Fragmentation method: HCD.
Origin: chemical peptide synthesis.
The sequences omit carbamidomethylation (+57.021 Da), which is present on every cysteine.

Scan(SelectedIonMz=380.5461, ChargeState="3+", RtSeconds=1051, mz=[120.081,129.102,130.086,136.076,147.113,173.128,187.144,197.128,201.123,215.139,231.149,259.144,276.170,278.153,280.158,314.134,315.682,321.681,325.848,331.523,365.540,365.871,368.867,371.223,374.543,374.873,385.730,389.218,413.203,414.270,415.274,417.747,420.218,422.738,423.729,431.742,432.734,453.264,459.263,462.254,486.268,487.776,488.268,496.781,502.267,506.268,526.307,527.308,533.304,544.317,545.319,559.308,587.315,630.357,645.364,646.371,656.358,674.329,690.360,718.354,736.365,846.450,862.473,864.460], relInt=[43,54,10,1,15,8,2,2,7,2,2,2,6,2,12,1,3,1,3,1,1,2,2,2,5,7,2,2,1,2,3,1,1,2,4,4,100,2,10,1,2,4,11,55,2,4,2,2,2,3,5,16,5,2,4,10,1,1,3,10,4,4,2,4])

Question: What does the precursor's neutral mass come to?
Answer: Taking the proton mass 1.00728 off the m/z and then multiplying by 3 gives 1138.616 Da.

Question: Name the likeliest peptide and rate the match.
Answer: FKSIRETMK 99%

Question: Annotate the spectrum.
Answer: {"y7++": 432.734, "y8++": 496.781, "y1-H2O": 129.102, "immonium F": 120.081, "y1": 147.113, "y8-NH3++": 488.268, "y1-NH3": 130.086, "b4-NH3": 459.263, "internal SI-CO": 173.128, "p-NH3+++": 374.873, "internal SI": 201.123, "b2": 276.170, "p-H2O+++": 374.543, "b7++": 431.742, "y7-H2O++": 423.729, "y8-H2O++": 487.776, "y7": 864.460, "y7-H2O": 846.450, "y6++": 389.218, "b7-H2O++": 422.738, "b2-NH3": 259.144, "y2": 278.153, "b7": 862.473, "internal SIRE": 486.268, "y8+++": 331.523}